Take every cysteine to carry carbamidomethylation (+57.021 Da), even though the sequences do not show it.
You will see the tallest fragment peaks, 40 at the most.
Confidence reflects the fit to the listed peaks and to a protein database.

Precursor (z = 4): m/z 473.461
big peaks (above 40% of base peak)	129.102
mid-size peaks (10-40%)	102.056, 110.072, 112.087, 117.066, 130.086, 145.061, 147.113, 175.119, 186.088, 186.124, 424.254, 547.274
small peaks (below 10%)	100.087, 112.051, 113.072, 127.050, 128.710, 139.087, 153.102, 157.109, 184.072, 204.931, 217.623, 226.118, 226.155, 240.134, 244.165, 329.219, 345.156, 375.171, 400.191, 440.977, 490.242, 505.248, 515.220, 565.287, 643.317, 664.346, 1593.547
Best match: unassigned
Neutral mass: 1889.815 Da

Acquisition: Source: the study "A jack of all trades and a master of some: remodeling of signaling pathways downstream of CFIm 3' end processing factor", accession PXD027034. The sample comes from Homo sapiens. Sample conditions: material: cultured cells (cell line). Spectra from Q Exactive HF.